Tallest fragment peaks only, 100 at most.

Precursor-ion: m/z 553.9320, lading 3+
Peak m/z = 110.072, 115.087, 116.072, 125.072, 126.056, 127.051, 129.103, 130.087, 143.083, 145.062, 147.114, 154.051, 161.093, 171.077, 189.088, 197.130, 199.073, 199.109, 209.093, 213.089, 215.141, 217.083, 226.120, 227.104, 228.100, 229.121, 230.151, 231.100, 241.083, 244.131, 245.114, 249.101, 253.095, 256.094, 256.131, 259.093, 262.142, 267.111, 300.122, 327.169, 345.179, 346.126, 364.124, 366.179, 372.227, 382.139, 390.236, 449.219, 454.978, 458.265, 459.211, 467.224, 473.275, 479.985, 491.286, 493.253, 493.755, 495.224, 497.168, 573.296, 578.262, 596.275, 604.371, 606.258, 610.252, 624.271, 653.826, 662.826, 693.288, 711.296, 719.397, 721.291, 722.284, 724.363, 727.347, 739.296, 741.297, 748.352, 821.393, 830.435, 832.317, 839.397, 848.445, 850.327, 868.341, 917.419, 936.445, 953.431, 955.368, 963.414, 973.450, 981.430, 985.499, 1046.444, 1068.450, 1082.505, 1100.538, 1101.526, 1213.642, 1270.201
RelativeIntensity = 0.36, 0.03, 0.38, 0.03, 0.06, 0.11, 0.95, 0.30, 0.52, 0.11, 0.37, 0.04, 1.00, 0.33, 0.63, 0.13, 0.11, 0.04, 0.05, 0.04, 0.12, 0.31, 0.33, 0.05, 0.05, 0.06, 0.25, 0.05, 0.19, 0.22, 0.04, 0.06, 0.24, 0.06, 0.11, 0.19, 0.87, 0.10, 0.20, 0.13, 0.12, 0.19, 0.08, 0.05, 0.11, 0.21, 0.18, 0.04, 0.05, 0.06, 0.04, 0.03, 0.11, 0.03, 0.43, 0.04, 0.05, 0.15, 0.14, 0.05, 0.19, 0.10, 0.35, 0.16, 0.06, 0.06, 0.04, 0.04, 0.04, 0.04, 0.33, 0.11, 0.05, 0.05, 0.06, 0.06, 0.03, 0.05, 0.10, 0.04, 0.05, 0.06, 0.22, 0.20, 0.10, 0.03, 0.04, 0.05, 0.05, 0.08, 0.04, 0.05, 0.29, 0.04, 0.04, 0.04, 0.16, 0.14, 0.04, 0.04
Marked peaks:
- imm H, 110.072
- y1-H2O, 129.103
- y1-NH3, 130.087
- y1, 147.114
- a2, 161.093
- b2-H2O, 171.077
- b2, 189.088
- internal IT-H2O, 197.130
- internal SE-H2O, 199.073
- internal IT, 215.141
- internal SE, 217.083
- internal ID, 229.121
- internal TK, 230.151
- internal EE-CO, 231.100
- internal EE-H2O, 241.083
- y2-H2O, 244.131
- y2-NH3, 245.114
- internal HE-H2O, 249.101
- internal DH, 253.095
- internal EE, 259.093
- y2, 262.142
- internal HE, 267.111
- b3-H2O, 300.122
- internal TKD-H2O, 327.169
- internal TKD, 345.179
- internal SEE, 346.126
- internal IDH, 366.179
- y3-H2O, 372.227
- internal DHE, 382.139
- y3, 390.236
- internal DITK, 458.265
- internal SEEI, 459.211
- y4-H2O, 473.275
- y4, 491.286
- y8^2+, 493.253
- y8^2+ isotope, 493.755
- internal EIDH, 495.224
- internal DHED, 497.168
- y5, 604.371
- y11-H2O^2+, 662.826
- y6, 719.397
- y12-H2O^2+, 727.347
- y7-H2O, 830.435
- y7, 848.445
- y8, 985.499
- y9-H2O, 1082.505
- y9, 1100.538
Putative peptide: TSEEIDHEDITKDK [almost certain, 99%]
Chemical formula: C68H110N18O30; Calculated mass: 1658.7635 Da; Precursor mass error: +6.4 ppm; Matched intensity: 70%; Bond coverage: 10 of 13; Protein match: Interleukin-12 subunit alpha (IL12A, P29459); Residues: 65-78; Organism: Homo sapiens; Precursor neutral mass: 1658.774 Da; Stretches of unproven order: T1-S2, E3-I5

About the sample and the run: In terms of species, the sample is from Homo sapiens. Fragmentation used: HCD.